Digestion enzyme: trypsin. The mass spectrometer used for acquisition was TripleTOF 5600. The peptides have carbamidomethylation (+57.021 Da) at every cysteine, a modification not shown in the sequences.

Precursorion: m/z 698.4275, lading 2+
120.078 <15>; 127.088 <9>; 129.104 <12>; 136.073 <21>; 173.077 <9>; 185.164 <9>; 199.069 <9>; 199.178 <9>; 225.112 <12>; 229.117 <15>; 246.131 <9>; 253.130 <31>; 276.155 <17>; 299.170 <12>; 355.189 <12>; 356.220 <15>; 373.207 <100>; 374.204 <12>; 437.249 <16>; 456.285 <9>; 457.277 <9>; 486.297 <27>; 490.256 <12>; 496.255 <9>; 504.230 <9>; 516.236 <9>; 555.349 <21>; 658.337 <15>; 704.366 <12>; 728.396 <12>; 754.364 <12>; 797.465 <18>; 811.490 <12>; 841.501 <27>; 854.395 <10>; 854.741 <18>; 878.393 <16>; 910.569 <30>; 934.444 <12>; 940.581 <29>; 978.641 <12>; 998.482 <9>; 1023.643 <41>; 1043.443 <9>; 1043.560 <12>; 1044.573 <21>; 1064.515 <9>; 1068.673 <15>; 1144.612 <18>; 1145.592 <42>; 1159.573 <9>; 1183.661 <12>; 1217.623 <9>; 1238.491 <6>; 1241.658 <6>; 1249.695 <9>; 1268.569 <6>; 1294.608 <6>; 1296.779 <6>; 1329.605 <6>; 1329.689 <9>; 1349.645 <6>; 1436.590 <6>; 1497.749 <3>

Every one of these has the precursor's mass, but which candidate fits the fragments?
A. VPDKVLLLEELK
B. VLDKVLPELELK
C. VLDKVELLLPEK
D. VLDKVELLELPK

C = VLDKVELLLPEK. Matched fragment ions of the b and y series: 1 for A, 6 for B, 12 for C and 9 for D.

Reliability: 99%
Marked peaks: y2 276.155, y3 373.207, y4 486.297, y7 841.501, y8 940.581, y9 1068.673, y11 1296.779, b4 456.285, b5 555.349, b7 797.465, b8 910.569, b9 1023.643, y1-H2O 129.104, a2 185.164, internal ELL 356.220